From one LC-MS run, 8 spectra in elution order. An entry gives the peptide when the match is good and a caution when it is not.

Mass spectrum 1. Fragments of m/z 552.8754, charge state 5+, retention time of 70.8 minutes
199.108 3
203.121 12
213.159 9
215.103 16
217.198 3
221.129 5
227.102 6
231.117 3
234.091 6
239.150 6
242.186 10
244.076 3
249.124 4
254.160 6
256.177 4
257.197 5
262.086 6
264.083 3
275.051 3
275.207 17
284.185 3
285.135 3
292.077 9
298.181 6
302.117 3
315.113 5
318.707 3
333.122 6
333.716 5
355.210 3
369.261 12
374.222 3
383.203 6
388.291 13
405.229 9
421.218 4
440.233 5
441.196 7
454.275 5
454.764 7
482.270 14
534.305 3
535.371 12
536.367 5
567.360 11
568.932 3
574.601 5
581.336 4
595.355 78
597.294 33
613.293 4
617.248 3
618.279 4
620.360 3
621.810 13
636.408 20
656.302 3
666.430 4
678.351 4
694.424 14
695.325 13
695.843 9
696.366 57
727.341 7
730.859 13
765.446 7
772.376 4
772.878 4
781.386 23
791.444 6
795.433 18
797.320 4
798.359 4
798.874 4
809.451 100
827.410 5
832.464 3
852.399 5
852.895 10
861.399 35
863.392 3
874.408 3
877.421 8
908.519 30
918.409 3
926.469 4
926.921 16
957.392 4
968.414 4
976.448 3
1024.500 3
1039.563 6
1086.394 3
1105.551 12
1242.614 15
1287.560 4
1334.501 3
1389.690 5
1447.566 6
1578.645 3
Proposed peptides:
  LVRPEVDVMC[Carbamidomethyl]TAFHD[Dehydrated]NEETFLKK (confidence 0.65)
  LVRPEVDVMC[Carbamidomethyl]TAFHDNE[Dehydrated]ETFLKK (confidence 0.15)
Protein: Albumin (ALB, P02768)
Position in protein: 139-161
What each peak is (top candidate):
m/z 275.207: y(2)
m/z 388.291: y(3)
m/z 636.408: y(5)
m/z 318.707: y(5)(2+)
m/z 765.446: y(6)
m/z 1105.551: y(9)
m/z 1242.614: y(10)
m/z 621.810: y(10)(2+)
m/z 1389.690: y(11)
m/z 730.859: y(12)(2+)
m/z 781.386: y(13)(2+)
m/z 861.399: y(14)(2+)
m/z 574.601: y(14)(3+)
m/z 926.921: y(15)(2+)
m/z 618.279: y(15)(3+)
m/z 976.448: y(16)(2+)
m/z 213.159: b(2)
m/z 369.261: b(3)
m/z 595.355: b(5)
m/z 298.181: b(5)(2+)
m/z 694.424: b(6)
m/z 809.451: b(7)
m/z 405.229: b(7)(2+)
m/z 908.519: b(8)
m/z 454.764: b(8)(2+)
m/z 1039.563: b(9)
m/z 257.197: y(2)-H2O
m/z 374.222: y(6)-H2O(2+)
m/z 613.293: y(10)-NH3(2+)
m/z 772.376: y(13)-H2O(2+)
m/z 772.878: y(13)-NH3(2+)
m/z 852.399: y(14)-H2O(2+)
m/z 852.895: y(14)-NH3(2+)
m/z 918.409: y(15)-NH3(2+)
m/z 791.444: b(7)-H2O
m/z 567.360: a(5)
m/z 666.430: a(6)
m/z 199.108: int PE-CO
m/z 203.121: int VM-CO
m/z 215.103: int VD
m/z 221.129: int TF-CO
m/z 227.102: int PE
m/z 231.117: int VM
m/z 234.091: int C[Carbamidomethyl]T-CO
m/z 242.186: int LK
m/z 244.076: int C[Carbamidomethyl]T-H2O
m/z 249.124: int TF
m/z 254.160: int RP
m/z 256.177: int VR
m/z 262.086: int C[Carbamidomethyl]T
m/z 264.083: int MC[Carbamidomethyl]-CO
m/z 285.135: int FH
m/z 292.077: int MC[Carbamidomethyl]
m/z 315.113: int C[Carbamidomethyl]TA-H2O
m/z 333.122: int C[Carbamidomethyl]TA
m/z 383.203: int RPE
m/z 441.196: int PEVD
m/z 482.270: int VRPE

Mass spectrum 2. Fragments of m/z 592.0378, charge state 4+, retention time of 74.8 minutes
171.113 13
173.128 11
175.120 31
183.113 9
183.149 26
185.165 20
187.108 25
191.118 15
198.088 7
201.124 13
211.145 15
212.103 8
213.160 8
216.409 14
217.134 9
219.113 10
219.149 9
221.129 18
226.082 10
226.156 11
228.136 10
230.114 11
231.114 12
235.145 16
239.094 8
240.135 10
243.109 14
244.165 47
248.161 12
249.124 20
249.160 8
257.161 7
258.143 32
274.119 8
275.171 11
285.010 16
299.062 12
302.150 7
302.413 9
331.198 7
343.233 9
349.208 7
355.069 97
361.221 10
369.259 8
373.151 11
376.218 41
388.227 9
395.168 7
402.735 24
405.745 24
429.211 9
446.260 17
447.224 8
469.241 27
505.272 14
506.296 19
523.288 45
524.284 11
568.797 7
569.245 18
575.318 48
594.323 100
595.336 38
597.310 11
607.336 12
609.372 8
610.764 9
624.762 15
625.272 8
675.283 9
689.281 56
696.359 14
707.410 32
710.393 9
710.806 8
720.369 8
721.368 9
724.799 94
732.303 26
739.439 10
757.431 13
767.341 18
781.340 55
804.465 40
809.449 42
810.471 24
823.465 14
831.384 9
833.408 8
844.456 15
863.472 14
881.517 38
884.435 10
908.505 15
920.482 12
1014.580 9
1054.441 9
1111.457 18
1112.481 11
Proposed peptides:
  KGDTFS[Formyl]C[Carbamidomethyl]MVGHEALPLAFTQK (confidence 0.45)
  KGDT[Formyl]FSC[Carbamidomethyl]MVGHEALPLAFTQK (confidence 0.30)
What each peak is (top candidate):
m/z 275.171: y(2)
m/z 376.218: y(3)
m/z 523.288: y(4)
m/z 594.323: y(5)
m/z 707.410: y(6)
m/z 804.465: y(7)
m/z 402.735: y(7)(2+)
m/z 1054.441: b(9)
m/z 1111.457: b(10)
m/z 624.762: b(11)(2+)
m/z 689.281: b(12)(2+)
m/z 724.799: b(13)(2+)
m/z 781.340: b(14)(2+)
m/z 257.161: y(2)-H2O
m/z 258.143: y(2)-NH3
m/z 505.272: y(4)-H2O
m/z 395.168: int GHEA

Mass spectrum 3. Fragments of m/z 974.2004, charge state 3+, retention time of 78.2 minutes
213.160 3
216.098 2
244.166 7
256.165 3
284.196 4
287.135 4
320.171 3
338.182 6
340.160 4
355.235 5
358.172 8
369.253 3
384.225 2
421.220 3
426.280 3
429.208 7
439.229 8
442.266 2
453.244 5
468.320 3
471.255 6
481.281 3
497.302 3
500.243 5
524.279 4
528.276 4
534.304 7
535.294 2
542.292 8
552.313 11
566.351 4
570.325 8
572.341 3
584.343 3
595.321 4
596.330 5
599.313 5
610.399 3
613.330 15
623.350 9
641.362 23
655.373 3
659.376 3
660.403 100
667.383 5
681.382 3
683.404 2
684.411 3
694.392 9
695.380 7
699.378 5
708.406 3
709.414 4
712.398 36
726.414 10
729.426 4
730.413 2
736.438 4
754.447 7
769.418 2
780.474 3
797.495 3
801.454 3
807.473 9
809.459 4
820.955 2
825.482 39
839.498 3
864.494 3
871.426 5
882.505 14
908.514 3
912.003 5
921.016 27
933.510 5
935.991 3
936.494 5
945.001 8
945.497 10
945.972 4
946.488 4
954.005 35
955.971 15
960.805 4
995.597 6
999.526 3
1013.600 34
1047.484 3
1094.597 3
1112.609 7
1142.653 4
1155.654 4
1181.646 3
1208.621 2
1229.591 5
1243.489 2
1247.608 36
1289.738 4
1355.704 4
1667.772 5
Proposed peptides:
  RPTPLEIGYSSHLRADSTVQLAPSPPK with an M+3 precursor (confidence 0.40)
  ITEIYEGTSEIQRLVIAGHLLRSYR with an M+3 precursor (confidence 0.10)
What each peak is (top candidate):
m/z 244.166: y(2)
m/z 596.330: y(6)
m/z 709.414: y(7)
m/z 1112.609: y(21)(2+)
m/z 694.392: b(6)
m/z 807.473: b(7)
m/z 864.494: b(8)
m/z 338.182: b(3)-NH3

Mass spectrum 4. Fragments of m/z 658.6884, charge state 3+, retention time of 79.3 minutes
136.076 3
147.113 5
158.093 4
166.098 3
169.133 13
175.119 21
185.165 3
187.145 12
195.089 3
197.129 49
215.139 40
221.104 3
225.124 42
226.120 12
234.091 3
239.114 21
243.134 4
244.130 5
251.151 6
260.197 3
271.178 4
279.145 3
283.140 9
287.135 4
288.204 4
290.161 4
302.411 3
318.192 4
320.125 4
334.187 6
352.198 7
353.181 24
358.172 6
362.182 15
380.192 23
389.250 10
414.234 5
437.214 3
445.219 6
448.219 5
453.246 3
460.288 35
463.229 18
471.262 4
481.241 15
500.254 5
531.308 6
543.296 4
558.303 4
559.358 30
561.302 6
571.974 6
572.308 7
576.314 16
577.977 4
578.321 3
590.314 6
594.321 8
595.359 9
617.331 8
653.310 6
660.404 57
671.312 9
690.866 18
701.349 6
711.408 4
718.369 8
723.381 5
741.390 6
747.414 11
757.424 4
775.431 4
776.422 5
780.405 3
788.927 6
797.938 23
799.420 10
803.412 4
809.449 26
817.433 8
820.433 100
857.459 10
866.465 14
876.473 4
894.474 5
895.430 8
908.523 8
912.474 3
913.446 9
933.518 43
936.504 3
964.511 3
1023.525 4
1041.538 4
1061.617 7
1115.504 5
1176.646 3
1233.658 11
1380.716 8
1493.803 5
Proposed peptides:
  [Acetyl]-SLHTLFGDKLC[Carbamidomethyl]TVATLR (confidence 0.90)
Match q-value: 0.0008
Protein: Albumin (ALB, P02768)
Position in protein: 89-105
What each peak is:
m/z 175.119: y(1)
m/z 288.204: y(2)
m/z 389.250: y(3)
m/z 460.288: y(4)
m/z 559.358: y(5)
m/z 660.404: y(6)
m/z 820.433: y(7)
m/z 933.518: y(8)
m/z 1061.617: y(9)
m/z 531.308: y(9)(2+)
m/z 1176.646: y(10)
m/z 1233.658: y(11)
m/z 617.331: y(11)(2+)
m/z 1380.716: y(12)
m/z 690.866: y(12)(2+)
m/z 1493.803: y(13)
m/z 747.414: y(13)(2+)
m/z 797.938: y(14)(2+)
m/z 866.465: y(15)(2+)
m/z 577.977: y(15)(3+)
m/z 243.134: b(2)
m/z 380.192: b(3)
m/z 481.241: b(4)
m/z 594.321: b(5)
m/z 741.390: b(6)
m/z 913.446: b(8)
m/z 1041.538: b(9)
m/z 158.093: y(1)-NH3
m/z 271.178: y(2)-NH3
m/z 803.412: y(7)-NH3
m/z 788.927: y(14)-H2O(2+)
m/z 857.459: y(15)-H2O(2+)
m/z 225.124: b(2)-H2O
m/z 362.182: b(3)-H2O
m/z 463.229: b(4)-H2O
m/z 576.314: b(5)-H2O
m/z 723.381: b(6)-H2O
m/z 780.405: b(7)-H2O
m/z 895.430: b(8)-H2O
m/z 448.219: b(8)-H2O(2+)
m/z 1023.525: b(9)-H2O
m/z 215.139: a(2)
m/z 352.198: a(3)
m/z 453.246: a(4)
m/z 221.104: int HT-H2O
m/z 239.114: int HT
m/z 244.130: int DK
m/z 251.151: int LH
m/z 320.125: int FGD
m/z 414.234: int GDKL

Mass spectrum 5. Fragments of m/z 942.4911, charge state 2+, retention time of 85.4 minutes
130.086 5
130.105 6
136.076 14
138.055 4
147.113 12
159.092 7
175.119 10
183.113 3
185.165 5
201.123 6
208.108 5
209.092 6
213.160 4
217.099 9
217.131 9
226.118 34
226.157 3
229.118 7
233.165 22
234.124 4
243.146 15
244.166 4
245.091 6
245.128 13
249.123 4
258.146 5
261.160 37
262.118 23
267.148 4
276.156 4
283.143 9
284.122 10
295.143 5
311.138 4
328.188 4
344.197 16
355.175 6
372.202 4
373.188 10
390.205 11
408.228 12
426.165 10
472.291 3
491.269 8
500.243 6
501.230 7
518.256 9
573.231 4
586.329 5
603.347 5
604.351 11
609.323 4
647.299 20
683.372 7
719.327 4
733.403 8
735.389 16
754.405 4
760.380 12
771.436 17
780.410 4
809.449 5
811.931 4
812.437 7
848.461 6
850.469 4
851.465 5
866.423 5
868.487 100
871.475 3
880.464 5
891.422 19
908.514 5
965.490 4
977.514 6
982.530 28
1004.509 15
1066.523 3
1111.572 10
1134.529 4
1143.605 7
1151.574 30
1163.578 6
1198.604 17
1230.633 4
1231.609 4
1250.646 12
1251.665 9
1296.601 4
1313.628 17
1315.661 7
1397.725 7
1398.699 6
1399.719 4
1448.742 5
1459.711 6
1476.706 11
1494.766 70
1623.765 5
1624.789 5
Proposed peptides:
  FNKPFVFLMIEQNT[Formyl]K (confidence 0.90)
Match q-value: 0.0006
Protein: Alpha-1-antitrypsin (SERPINA1, P01009)
Position in protein: 390-404
What each peak is:
m/z 147.113: y(1)
m/z 276.156: y(2)
m/z 518.256: y(4)
m/z 647.299: y(5)
m/z 760.380: y(6)
m/z 891.422: y(7)
m/z 1004.509: y(8)
m/z 1151.574: y(9)
m/z 1250.646: y(10)
m/z 1397.725: y(11)
m/z 811.931: y(13)(2+)
m/z 262.118: b(2)
m/z 733.403: b(6)
m/z 880.464: b(7)
m/z 1494.766: b(12)
m/z 130.086: y(1)-NH3
m/z 258.146: y(2)-H2O
m/z 500.243: y(4)-H2O
m/z 501.230: y(4)-NH3
m/z 245.091: b(2)-NH3
m/z 372.202: b(3)-H2O
m/z 373.188: b(3)-NH3
m/z 234.124: a(2)
m/z 344.197: int PFV
m/z 472.291: int KPFV
m/z 491.269: int PFVF
m/z 604.351: int PFVFL
m/z 735.389: int PFVFLM
m/z 812.437: y(13)(2+) iso1

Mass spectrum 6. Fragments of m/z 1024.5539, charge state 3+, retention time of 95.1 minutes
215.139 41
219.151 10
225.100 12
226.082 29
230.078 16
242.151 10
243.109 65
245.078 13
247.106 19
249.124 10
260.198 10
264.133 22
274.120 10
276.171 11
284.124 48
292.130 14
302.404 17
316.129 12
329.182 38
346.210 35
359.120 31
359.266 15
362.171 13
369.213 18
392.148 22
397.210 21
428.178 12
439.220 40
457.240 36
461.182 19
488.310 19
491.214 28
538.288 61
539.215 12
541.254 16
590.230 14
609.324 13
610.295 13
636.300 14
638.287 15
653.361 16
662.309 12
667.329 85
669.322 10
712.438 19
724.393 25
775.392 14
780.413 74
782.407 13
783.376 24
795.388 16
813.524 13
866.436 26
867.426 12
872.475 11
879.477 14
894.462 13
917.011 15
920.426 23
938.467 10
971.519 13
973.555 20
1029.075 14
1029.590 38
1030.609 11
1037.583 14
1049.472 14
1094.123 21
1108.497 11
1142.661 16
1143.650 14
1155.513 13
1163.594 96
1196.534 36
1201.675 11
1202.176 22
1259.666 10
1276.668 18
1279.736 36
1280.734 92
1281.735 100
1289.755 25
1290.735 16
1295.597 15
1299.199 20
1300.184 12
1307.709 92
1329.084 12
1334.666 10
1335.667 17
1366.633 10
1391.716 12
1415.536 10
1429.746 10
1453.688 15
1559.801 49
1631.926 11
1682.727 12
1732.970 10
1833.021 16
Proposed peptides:
  TLNQPDSQLQLTTGNGLFLSEGLKLVDK[Acetyl] (confidence 0.30)
What each peak is:
m/z 1143.650: y(10)
m/z 1290.735: y(11)
m/z 1631.926: y(15)
m/z 1732.970: y(16)
m/z 1202.176: y(22)(2+)
m/z 1259.666: y(23)(2+)
m/z 215.139: b(2)
m/z 329.182: b(3)
m/z 457.240: b(4)
m/z 669.322: b(6)
m/z 1029.075: y(19)-H2O(2+)
m/z 1299.199: y(24)-H2O(2+)

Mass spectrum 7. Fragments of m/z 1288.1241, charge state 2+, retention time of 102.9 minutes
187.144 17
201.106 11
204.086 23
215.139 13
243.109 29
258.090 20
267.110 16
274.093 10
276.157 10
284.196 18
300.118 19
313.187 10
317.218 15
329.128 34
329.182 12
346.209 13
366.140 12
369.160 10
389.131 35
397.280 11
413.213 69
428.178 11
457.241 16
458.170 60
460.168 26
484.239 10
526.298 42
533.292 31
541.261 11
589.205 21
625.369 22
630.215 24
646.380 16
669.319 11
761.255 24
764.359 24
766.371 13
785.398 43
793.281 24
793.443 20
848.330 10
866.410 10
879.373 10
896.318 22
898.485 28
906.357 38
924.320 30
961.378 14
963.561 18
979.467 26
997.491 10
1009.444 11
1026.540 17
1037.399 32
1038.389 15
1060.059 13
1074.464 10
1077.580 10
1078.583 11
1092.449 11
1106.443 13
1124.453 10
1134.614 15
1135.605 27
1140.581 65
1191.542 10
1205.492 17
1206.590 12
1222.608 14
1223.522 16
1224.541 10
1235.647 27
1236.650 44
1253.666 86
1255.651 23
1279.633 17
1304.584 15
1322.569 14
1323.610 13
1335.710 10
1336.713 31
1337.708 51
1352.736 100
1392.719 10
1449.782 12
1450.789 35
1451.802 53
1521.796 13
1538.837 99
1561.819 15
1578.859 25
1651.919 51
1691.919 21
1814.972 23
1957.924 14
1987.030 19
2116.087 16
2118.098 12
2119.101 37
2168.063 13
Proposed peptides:
  MPC[Carbamidomethyl]AED[Carbamidomethyl]YLSVVLNQLC[Carbamidomethyl]VLHEK (confidence 0.90)
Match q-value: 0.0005
Protein: Albumin (ALB, P02768)
Position in protein: 470-490
What each peak is:
m/z 276.157: y(2)
m/z 413.213: y(3)
m/z 526.298: y(4)
m/z 625.369: y(5)
m/z 785.398: y(6)
m/z 898.485: y(7)
m/z 1026.540: y(8)
m/z 1140.581: y(9)
m/z 1253.666: y(10)
m/z 1352.736: y(11)
m/z 1451.802: y(12)
m/z 1538.837: y(13)
m/z 1651.919: y(14)
m/z 1814.972: y(15)
m/z 1987.030: y(16)
m/z 2116.087: y(17)
m/z 1222.608: y(20)(2+)
m/z 389.131: b(3)
m/z 460.168: b(4)
m/z 589.205: b(5)
m/z 761.255: b(6)
m/z 924.320: b(7)
m/z 1037.399: b(8)
m/z 1124.453: b(9)
m/z 1223.522: b(10)
m/z 1322.569: b(11)
m/z 1235.647: y(10)-H2O
m/z 1236.650: y(10)-NH3
m/z 1335.710: y(11)-NH3
m/z 1521.796: y(13)-NH3
m/z 1106.443: b(9)-H2O
m/z 1205.492: b(10)-H2O
m/z 1304.584: b(11)-H2O
m/z 201.106: a(2)
m/z 243.109: int NQ
m/z 258.090: int PC[Carbamidomethyl]
m/z 267.110: int HE
m/z 329.128: int PC[Carbamidomethyl]A
m/z 458.170: int PC[Carbamidomethyl]AE
m/z 630.215: int PC[Carbamidomethyl]AED[Carbamidomethyl]
m/z 793.281: int PC[Carbamidomethyl]AED[Carbamidomethyl]Y

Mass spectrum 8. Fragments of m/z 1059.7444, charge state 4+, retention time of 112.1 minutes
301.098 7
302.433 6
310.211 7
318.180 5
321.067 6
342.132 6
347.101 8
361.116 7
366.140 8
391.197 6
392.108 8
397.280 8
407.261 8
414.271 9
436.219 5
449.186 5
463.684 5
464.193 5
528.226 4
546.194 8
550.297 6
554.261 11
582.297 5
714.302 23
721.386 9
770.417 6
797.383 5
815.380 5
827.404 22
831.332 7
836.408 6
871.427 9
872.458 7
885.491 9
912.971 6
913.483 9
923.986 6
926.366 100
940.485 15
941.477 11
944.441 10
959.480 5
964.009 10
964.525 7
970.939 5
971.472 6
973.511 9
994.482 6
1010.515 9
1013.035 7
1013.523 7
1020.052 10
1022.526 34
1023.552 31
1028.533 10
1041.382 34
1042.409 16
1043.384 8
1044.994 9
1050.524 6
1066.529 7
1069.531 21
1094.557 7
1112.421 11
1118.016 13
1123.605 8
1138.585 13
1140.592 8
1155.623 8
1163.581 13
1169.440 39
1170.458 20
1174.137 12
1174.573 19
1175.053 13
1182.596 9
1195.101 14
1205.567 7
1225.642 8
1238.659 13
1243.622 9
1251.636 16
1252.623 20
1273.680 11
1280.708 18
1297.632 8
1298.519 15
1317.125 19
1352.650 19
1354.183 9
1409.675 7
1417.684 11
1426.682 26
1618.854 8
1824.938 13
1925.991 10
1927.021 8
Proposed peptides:
  K[Trimethyl]FPSGTFEQVSQLVKEVVSLTEAC[Carbamidomethyl]C[Carbamidomethyl]AEGADPDC[Carbamidomethyl]YDTR (confidence 0.30)
What each peak is:
m/z 391.197: y(3)
m/z 554.261: y(4)
m/z 926.366: y(7)
m/z 463.684: y(7)(2+)
m/z 1041.382: y(8)
m/z 1112.421: y(9)
m/z 1169.440: y(10)
m/z 1298.519: y(11)
m/z 1163.581: b(10)
m/z 582.297: b(10)(2+)
m/z 1023.552: b(18)(2+)
m/z 1123.605: b(20)(2+)
m/z 1174.137: b(21)(2+)
m/z 1238.659: b(22)(2+)
m/z 1354.183: b(24)(2+)
m/z 1043.384: y(18)-H2O(2+)
m/z 361.116: int EAC[Carbamidomethyl]

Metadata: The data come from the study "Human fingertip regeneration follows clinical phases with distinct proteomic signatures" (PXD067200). Sample origin: Homo sapiens. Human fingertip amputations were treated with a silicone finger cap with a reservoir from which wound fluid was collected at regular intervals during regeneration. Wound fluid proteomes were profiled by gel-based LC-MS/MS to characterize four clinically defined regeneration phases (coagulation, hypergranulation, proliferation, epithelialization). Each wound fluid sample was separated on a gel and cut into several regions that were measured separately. Sample details: material: wound fluid; clinical group: fingertip amputation wound; treatment: silicone finger cap. Digestion of the proteins employed trypsin. Instrument = Q Exactive HF.